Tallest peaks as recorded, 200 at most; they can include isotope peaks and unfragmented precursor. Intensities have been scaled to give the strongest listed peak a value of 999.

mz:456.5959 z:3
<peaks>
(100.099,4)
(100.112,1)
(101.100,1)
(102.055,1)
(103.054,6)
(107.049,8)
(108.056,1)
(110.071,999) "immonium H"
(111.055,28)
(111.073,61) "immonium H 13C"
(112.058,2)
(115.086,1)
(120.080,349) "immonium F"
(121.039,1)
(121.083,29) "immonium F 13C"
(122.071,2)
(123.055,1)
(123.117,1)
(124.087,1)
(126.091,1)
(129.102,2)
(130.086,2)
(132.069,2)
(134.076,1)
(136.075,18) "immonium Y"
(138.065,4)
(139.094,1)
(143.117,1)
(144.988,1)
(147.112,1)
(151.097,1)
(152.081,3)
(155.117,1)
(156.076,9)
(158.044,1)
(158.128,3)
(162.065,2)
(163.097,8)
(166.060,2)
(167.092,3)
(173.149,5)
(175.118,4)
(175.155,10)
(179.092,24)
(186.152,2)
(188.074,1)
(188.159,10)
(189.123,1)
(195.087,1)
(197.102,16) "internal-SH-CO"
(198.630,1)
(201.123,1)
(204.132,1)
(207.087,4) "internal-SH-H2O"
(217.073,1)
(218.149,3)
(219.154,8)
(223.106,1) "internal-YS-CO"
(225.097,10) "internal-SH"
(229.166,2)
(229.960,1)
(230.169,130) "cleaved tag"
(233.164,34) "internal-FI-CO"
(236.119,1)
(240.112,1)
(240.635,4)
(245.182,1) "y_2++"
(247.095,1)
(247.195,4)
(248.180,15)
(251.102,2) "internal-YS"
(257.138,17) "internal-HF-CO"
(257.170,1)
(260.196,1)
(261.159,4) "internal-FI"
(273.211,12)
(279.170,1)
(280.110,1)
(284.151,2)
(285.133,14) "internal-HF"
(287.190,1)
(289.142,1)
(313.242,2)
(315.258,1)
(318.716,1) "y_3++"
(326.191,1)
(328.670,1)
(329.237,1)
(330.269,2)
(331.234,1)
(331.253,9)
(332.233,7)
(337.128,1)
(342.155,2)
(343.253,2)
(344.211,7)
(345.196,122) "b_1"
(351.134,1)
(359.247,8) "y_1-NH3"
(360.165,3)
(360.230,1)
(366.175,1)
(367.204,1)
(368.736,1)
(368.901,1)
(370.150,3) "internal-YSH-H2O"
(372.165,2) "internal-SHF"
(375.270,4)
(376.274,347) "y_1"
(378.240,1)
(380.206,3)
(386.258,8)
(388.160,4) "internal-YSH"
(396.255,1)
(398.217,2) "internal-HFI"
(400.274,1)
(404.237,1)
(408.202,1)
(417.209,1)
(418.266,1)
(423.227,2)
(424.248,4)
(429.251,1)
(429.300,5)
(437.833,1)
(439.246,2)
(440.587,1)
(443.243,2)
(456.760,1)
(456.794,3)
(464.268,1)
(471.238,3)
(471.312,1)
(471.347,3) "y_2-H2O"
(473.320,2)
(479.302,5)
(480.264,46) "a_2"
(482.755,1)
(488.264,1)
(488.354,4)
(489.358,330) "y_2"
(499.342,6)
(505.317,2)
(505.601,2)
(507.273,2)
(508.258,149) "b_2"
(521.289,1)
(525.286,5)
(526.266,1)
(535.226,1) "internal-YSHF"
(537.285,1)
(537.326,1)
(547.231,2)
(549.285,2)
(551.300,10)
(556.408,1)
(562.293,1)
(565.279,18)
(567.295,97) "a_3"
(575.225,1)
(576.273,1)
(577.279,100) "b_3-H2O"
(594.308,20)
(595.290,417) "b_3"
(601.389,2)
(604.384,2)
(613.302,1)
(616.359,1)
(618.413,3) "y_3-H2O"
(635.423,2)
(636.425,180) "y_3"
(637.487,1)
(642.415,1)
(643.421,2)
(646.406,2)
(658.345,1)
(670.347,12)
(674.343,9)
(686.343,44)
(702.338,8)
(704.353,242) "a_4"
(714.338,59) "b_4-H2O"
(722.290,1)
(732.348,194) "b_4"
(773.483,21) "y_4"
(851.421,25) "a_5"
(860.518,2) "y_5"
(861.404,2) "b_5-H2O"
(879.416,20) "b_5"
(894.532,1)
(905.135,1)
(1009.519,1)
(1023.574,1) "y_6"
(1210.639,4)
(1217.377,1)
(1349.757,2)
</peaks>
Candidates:
- [+229.1629]-DYSHFIK[+229.1629] | 0.99
PTMs: a TMT 6/10/11-plex tag on the N-terminus and a TMT 6/10/11-plex tag on K7
Precursor error: +0.6 ppm
Intensity explained: 89%
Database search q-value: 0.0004
Precursor neutral mass: 1366.766 Da
Residues the ladder does not order: none

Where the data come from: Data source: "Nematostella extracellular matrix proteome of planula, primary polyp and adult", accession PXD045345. This sample is of Nematostella vectensis origin. The digesting enzyme was trypsin. What were the spectra measured on? Q Exactive.